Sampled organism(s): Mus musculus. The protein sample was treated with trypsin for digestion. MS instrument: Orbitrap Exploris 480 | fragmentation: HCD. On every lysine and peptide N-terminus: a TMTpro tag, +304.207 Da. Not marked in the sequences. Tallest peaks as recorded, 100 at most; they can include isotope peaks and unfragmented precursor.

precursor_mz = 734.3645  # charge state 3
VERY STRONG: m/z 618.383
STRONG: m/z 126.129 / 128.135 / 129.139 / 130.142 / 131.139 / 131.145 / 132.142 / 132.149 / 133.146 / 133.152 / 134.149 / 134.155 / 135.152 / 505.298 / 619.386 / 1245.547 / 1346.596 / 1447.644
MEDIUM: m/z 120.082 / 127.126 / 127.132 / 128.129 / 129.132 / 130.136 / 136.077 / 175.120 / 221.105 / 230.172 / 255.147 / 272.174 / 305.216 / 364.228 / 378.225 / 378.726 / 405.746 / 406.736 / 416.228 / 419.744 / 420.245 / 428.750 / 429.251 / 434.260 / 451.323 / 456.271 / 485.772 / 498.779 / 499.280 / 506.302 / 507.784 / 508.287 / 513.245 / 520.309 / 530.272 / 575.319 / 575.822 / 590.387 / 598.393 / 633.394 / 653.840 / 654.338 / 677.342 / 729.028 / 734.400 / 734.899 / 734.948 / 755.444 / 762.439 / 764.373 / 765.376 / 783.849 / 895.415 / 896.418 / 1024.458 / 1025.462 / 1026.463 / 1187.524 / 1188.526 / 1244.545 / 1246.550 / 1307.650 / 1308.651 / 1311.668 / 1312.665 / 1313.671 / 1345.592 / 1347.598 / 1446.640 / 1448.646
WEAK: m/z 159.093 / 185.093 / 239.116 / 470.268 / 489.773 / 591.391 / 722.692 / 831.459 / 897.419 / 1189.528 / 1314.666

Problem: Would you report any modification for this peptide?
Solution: No reportable modification.

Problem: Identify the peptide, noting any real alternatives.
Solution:
1) EALHTTGYEMSFNGSPR: confident, 99%

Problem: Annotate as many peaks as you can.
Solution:
  120.08 Imm-F
  126.13 tag reporter
  127.13 tag reporter
  127.13 tag reporter
  128.13 tag reporter
  128.14 tag reporter
  129.13 tag reporter
  129.14 tag reporter
  130.14 tag reporter
  130.14 tag reporter
  131.14 tag reporter
  131.15 tag reporter
  132.14 tag reporter
  132.15 tag reporter
  133.15 tag reporter
  133.15 tag reporter
  134.15 tag reporter
  134.16 tag reporter
  135.15 tag reporter
  136.08 Imm-Y
  175.12 y1
  185.09 int(SP)
  221.11 int(HT-H2O)
  239.12 int(HT)
  255.15 y2-NH3
  272.17 y2
  305.22 whole tag
  378.23 b4++
  378.73 b4++ M+1
  416.23 y4
  419.74 b5-H2O++
  420.25 b5-H2O++ M+1
  428.75 b5++
  429.25 b5++ M+1
  434.26 b1
  470.27 b6-H2O++
  498.78 b7-H2O++
  499.28 b7-H2O++ M+1
  505.30 b2
  506.30 b2 M+1
  507.78 b7++
  508.29 b7++ M+1
  513.25 y5-NH3
  530.27 y5
  590.39 a3
  591.39 a3 M+1
  618.38 b3
  619.39 b3 M+1
  653.84 b9++
  654.34 b9++ M+1
  677.34 y6
  755.44 b4
  764.37 y7
  765.38 y7 M+1
  895.42 y8
  896.42 y8 M+1
  897.42 y8 M+2
  1024.46 y9
  1025.46 y9 M+1
  1026.46 y9 M+2
  1187.52 y10
  1188.53 y10 M+1
  1189.53 y10 M+2
  1244.55 y11
  1245.55 y11 M+1
  1246.55 y11 M+2
  1345.59 y12
  1446.64 y13

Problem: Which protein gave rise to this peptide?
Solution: Actin-binding LIM protein 3 (Ablim3, Q69ZX8), residues 552 to 568.